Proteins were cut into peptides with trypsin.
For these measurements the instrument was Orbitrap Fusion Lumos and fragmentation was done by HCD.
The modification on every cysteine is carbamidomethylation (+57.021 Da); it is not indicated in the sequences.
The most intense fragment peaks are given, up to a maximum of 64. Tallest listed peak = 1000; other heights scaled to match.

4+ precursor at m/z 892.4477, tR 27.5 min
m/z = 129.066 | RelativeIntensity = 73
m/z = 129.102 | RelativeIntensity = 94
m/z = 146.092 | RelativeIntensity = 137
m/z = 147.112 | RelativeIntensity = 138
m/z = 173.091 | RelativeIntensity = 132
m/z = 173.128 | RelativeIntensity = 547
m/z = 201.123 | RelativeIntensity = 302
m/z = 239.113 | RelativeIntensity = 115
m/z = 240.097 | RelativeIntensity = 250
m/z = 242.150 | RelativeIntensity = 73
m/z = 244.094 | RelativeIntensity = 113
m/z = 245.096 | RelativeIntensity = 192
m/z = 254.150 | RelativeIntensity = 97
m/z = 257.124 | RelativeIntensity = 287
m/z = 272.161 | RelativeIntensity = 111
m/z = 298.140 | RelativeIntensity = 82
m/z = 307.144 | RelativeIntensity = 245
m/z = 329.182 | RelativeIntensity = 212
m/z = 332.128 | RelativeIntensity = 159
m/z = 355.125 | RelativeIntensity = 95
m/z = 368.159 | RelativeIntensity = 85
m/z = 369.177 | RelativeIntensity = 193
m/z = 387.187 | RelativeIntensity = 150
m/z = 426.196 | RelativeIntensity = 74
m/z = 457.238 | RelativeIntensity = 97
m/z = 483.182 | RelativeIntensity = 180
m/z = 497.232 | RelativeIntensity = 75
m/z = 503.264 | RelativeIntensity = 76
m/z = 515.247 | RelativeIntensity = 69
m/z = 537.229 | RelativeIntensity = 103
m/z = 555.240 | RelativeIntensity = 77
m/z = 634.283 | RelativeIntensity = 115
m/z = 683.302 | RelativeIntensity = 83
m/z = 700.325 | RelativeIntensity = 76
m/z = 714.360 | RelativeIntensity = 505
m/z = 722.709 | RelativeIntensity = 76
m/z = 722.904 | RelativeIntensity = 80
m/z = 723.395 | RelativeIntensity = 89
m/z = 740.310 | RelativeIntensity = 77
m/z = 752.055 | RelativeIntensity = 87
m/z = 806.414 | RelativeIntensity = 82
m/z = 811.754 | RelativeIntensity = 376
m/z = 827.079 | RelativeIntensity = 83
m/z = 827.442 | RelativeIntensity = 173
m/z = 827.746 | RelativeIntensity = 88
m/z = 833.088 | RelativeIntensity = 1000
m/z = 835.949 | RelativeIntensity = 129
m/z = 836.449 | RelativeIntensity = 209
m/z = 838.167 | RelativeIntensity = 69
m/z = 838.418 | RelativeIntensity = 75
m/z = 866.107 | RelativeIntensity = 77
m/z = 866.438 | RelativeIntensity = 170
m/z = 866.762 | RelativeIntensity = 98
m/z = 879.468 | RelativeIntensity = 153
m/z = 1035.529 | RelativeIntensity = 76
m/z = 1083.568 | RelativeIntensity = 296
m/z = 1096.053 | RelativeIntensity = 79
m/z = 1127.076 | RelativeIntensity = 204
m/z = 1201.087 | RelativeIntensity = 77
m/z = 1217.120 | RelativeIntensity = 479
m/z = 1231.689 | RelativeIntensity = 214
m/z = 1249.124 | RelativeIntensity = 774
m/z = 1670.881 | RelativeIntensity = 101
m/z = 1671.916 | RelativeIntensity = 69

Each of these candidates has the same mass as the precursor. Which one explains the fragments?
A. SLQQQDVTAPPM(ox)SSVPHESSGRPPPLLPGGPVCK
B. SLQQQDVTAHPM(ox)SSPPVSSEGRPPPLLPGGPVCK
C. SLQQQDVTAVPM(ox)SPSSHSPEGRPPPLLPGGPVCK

C: SLQQQDVTAVPM(ox)SPSSHSPEGRPPPLLPGGPVCK. A count of matched b and y ions gives 13 for A, 12 for B and 20 for C.

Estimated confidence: 0.99
Peak assignments: 129.102 [y1-H2O], 147.112 [y1], 173.091 [internal TA], 173.128 [a2], 201.123 [b2], 242.150 [internal LQ], 244.094 [internal QD], 245.096 [internal PM(ox)], 254.150 [internal GPV], 257.124 [internal QQ], 272.161 [internal VTA], 307.144 [y2], 329.182 [b3], 332.128 [internal PM(ox)S], 387.187 [internal DVTA], 457.238 [b4], 503.264 [y4], 683.302 [b6-NH3], 700.325 [b6], 714.360 [y7], 722.709 [y21 3+], 722.904 [y14 2+], 827.442 [y8], 833.088 [y24 3+], 835.949 [y16 2+], 836.449 [y16 2+ M+1], 866.107 [y25 3+], 866.438 [y25 3+ M+1], 879.468 [y17 2+], 1083.568 [y21 2+], 1127.076 [y22 2+], 1217.120 [y24-CH4SO 2+], 1231.689 [y12], 1249.124 [y24 2+], 1670.881 [y16]